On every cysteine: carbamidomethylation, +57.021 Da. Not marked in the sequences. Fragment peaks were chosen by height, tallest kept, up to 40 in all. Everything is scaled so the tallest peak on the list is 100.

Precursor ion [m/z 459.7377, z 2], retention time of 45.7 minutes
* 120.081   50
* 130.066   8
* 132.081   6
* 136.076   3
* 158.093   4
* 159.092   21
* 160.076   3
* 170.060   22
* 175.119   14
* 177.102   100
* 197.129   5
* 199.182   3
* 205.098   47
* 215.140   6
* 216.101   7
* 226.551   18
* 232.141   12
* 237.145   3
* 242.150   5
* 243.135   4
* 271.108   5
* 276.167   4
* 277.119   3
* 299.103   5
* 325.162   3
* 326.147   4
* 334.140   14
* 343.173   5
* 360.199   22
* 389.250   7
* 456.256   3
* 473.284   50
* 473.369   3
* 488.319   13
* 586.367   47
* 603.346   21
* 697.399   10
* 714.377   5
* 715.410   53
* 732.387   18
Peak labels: 175.119: y(1) +R; 276.167: y(2) +T; 389.250: y(3) +L; 488.319: y(4) +V; 603.346: y(5) +D; 732.387: y(6) +E; 158.093: y(1)-NH3; 714.377: y(6)-H2O; 159.092: imm(W)
First choice: WEDVLTR
Probability correct: 0.99
Monoisotopic mass: 917.4607 Da; Bond coverage: 6 of 6; Residues whose order the peaks leave open: none
Likely co-fragmented peptide: GFEIIQGR [z=2] - 205.098: b(2); 232.141: y(2); 334.140: b(3); 360.199: y(3); 473.284: y(4); 586.367: y(5); 715.410: y(6)

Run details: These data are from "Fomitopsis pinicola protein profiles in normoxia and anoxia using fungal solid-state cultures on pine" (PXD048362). The sample originates from Fomitopsis pinicola. Protease: trypsin. Which instrument? Orbitrap Exploris 480.